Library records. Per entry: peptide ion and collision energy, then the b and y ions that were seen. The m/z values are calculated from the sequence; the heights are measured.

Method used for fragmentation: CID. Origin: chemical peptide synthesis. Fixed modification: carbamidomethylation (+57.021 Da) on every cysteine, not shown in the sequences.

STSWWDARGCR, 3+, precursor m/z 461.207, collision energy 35
```
1106.495=1 [y8]
763.305=26 [b6]
734.336=1 [y6]
648.278=24 [b5]
647.791=24 [y10++]
619.309=5 [y5]
604.251=1 [b10++]
597.267=999 [y9++]
553.751=90 [y8++]
548.272=1 [y4]
495.725=7 [b8++]
462.198=1 [b4]
460.711=3 [y7++]
367.672=32 [y6++]
335.150=1 [y2]
310.158=466 [y5++]
276.119=5 [b3]
189.087=73 [b2]
175.119=4 [y1]
```

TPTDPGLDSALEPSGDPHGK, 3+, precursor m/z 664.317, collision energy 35
```
1479.707=3 [y15]
1422.686=4 [y14]
1197.563=251 [b12]
1194.575=12 [y12]
1107.543=4 [y11]
1068.521=207 [b11]
1036.506=40 [y10]
955.437=511 [b10]
945.447=14 [y19++]
923.422=159 [y9]
896.921=129 [y18++]
894.408=87 [b18++]
884.400=53 [b9]
846.397=64 [y17++]
797.368=72 [b8]
794.379=999 [y8]
788.884=270 [y16++]
740.357=16 [y15++]
697.326=101 [y7]
682.341=53 [b7]
655.305=410 [y13++]
610.294=99 [y6]
597.791=35 [y12++]
569.257=25 [b6]
554.275=16 [y11++]
553.273=37 [y5]
518.757=43 [y10++]
462.215=62 [y9++]
438.246=275 [y4]
415.182=116 [b4]
397.693=444 [y8++]
349.167=9 [y7++]
341.193=578 [y3]
305.651=7 [y6++]
300.155=17 [b3]
277.140=23 [y5++]
219.627=12 [y4++]
204.134=16 [y2]
199.108=11 [b2]
```

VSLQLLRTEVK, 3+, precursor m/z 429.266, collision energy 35
```
1040.610=1 [b9]
986.599=1 [y8]
911.567=1 [b8]
858.541=3 [y7]
810.520=6 [b7]
745.457=1 [y6]
654.419=4 [b6]
632.373=2 [y5]
593.861=926 [y10++]
570.343=6 [b10++]
550.345=999 [y9++]
541.334=17 [b5]
520.809=49 [b9++]
493.803=142 [y8++]
476.271=7 [y4]
456.287=3 [b8++]
429.774=1 [y7++]
405.763=9 [b7++]
373.232=20 [y6++]
316.690=13 [y5++]
300.192=7 [b3]
246.181=52 [y2]
188.116=5 [y3++]
187.108=64 [b2]
147.113=5 [y1]
```

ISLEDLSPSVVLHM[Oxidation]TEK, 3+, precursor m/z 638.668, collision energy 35
```
1471.746=1 [y13]
1356.719=1 [y12]
1253.699=1 [b12]
1243.635=2 [y11]
1156.603=14 [y10]
1140.615=3 [b11]
1059.550=1 [y9]
1041.546=5 [b10]
972.518=2 [y8]
942.478=2 [b9]
900.956=544 [y16++]
884.445=5 [b16++]
873.450=17 [y7]
857.440=999 [y15++]
855.446=2 [b8]
819.924=2 [b15++]
800.898=645 [y14++]
774.381=15 [y6]
769.400=20 [b14++]
758.393=6 [b7]
736.377=561 [y13++]
695.882=2 [b13++]
678.863=193 [y12++]
671.361=22 [b6]
661.297=25 [y5]
622.321=227 [y11++]
578.805=57 [y10++]
558.277=43 [b5]
530.279=9 [y9++]
524.238=10 [y4]
486.763=4 [y8++]
443.250=38 [b4]
437.229=5 [y7++]
387.694=3 [y6++]
377.203=3 [y3]
331.152=4 [y5++]
314.207=9 [b3]
276.155=1 [y2]
201.123=38 [b2]
189.105=1 [y3++]
```

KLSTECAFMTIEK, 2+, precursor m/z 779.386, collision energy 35
```
1429.670=147 [y12]
1411.660=21 [b12]
1316.586=18 [y11]
1282.617=999 [b11]
1229.554=14 [y10]
1169.533=12 [b10]
1128.506=9 [y9]
1068.485=82 [b9]
999.464=12 [y8]
937.445=25 [b8]
839.433=44 [y7]
790.376=3 [b7]
719.339=44 [b6]
715.339=285 [y12++]
706.333=65 [b12++]
641.812=22 [b11++]
621.328=8 [y5]
615.281=27 [y10++]
585.270=20 [b10++]
559.309=13 [b5]
500.236=19 [y8++]
490.287=174 [y4]
469.226=28 [b8++]
430.266=16 [b4]
420.220=12 [y7++]
389.239=31 [y3]
384.702=11 [y6++]
360.173=7 [b6++]
329.218=14 [b3]
276.155=948 [y2]
242.186=13 [b2]
```

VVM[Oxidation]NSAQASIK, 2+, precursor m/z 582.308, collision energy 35
```
1064.541=4 [y10]
1017.503=30 [b10]
965.472=404 [y9]
904.419=32 [b9]
818.437=465 [y8]
817.387=66 [b8]
746.350=49 [b7]
704.394=157 [y7]
618.292=88 [b6]
617.362=242 [y6]
547.254=127 [b5]
546.325=104 [y5]
532.774=225 [y10++]
483.240=999 [y9++]
460.222=34 [b4]
418.266=135 [y4]
352.701=1 [y7++]
347.229=131 [y3]
346.180=137 [b3]
309.184=1 [y6++]
260.197=34 [y2]
199.144=72 [b2]
```

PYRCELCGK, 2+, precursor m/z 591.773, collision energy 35
```
1085.487=66 [y8]
1036.434=444 [b8]
979.412=384 [b7]
922.423=211 [y7]
819.382=999 [b6]
766.322=228 [y6]
706.298=801 [b5]
606.292=42 [y5]
577.255=75 [b4]
543.247=276 [y8++]
518.721=96 [b8++]
490.210=133 [b7++]
477.249=517 [y4]
461.715=155 [y7++]
417.224=173 [b3]
410.195=64 [b6++]
383.665=5 [y6++]
364.165=511 [y3]
353.652=24 [b5++]
289.131=6 [b4++]
261.123=39 [b2]
204.134=245 [y2]
```